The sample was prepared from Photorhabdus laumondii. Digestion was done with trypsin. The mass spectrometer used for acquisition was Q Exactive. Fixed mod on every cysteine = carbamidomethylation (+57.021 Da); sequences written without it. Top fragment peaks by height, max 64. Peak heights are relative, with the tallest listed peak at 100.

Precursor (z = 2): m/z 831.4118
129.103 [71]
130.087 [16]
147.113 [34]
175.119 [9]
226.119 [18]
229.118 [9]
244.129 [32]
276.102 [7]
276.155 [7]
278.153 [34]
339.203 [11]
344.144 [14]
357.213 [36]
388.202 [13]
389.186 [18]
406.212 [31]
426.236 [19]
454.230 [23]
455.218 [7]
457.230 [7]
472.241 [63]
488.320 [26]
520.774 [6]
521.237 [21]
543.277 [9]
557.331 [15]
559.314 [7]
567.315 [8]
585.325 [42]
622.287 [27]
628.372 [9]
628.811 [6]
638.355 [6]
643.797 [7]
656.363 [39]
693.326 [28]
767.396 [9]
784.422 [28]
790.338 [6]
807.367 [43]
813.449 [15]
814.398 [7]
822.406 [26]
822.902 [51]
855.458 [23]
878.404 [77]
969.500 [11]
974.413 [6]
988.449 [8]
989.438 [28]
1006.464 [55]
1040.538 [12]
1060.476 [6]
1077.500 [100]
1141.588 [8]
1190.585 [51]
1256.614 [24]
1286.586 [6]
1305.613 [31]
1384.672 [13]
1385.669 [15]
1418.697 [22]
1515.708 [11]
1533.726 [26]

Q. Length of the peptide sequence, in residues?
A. Residues: 15.

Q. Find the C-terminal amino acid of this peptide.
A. Lysine [K].

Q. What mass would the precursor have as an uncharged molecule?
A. Computed: 1660.809 Da. Method: (m/z − 1.00728) × 2.

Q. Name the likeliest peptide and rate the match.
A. KDLDLAQANATDQMK, probability 99%

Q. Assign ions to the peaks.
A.
  129.103 y1-H2O
  130.087 y1-NH3
  147.113 y1
  226.119 b2-H2O
  229.118 internal DL
  244.129 b2
  278.153 y2
  339.203 b3-H2O
  344.144 internal DLD
  357.213 b3
  388.202 y3-H2O
  389.186 y3-NH3
  406.212 y3
  454.230 b4-H2O
  455.218 b4-NH3
  457.230 internal DLDL
  472.241 b4
  520.774 b10++
  521.237 y4
  557.331 a5
  567.315 b5-H2O
  585.325 b5
  622.287 y5
  628.372 a6
  628.811 b12++
  638.355 b6-H2O
  656.363 b6
  693.326 y6
  767.396 b7-NH3
  784.422 b7
  790.338 y7-NH3
  807.367 y7
  822.406 precursor-H2O++
  822.902 precursor-NH3++
  855.458 b8
  878.404 y8
  969.500 b9
  988.449 y9-H2O
  989.438 y9-NH3
  1006.464 y9
  1040.538 b10
  1060.476 y10-NH3
  1077.500 y10
  1141.588 b11
  1190.585 y11
  1256.614 b12
  1305.613 y12
  1384.672 b13
  1385.669 b13 M+1
  1418.697 y13
  1515.708 b14
  1533.726 y14

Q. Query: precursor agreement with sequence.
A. Since the calculated m/z is 831.4118, the error works out to 0.0 ppm.

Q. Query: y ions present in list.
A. y1, y2, y3, y4, y5, y6, y7, y8, y9, y10, y11, y12, y13 and y14.